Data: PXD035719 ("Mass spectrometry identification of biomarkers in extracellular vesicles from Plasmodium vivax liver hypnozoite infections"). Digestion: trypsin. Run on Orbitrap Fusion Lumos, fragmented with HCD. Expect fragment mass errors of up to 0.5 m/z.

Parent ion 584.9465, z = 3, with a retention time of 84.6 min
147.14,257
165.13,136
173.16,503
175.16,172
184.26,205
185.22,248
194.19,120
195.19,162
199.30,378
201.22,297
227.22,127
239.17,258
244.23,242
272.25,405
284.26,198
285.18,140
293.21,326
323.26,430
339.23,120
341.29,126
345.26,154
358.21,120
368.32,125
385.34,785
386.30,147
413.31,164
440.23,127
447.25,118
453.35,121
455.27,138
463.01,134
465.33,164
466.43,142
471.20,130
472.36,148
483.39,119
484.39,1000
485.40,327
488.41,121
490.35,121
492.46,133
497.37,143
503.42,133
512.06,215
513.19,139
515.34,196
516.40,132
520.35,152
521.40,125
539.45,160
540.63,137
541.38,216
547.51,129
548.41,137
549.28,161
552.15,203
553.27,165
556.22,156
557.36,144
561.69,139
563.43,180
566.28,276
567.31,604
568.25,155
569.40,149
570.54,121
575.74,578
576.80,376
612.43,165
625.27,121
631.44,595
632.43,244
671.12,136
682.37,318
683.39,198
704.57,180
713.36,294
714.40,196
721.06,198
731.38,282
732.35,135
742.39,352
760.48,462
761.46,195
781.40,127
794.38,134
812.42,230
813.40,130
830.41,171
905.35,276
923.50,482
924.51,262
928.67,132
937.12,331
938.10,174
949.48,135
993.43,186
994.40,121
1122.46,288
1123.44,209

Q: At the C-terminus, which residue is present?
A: Arginine, symbol R.

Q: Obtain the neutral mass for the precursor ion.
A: 1751.818 Da = 3 × (m/z − 1.00728).

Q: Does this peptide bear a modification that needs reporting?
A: Yes, modified as follows: dioxidation on M8.

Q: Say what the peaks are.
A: y1 175.16; y2 272.25; y3 385.34; y4 484.39; y5 631.44; y6 760.48; y7 923.50; y8^2 512.06; b6 731.38; b7 830.41; b8 993.43; b8^2 497.37; b9 1122.46; b6-H2O 713.36; a4 455.27; y13^2 or b7-H2O 812.42; y3 M+1 386.30; y4 M+1 485.40; y5 M+1 632.43; b6 M+1 732.35; y6 M+1 761.46; y7 M+1 924.51; b8 M+1 994.40; b9 M+1 1123.44

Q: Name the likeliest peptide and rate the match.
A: EEHSFTVM[Dioxidation]EFVLPR (good)

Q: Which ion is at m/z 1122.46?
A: Assignment for m/z 1122.46: b9, i.e. the first 9 residues (EEHSFTVME), charge 1+.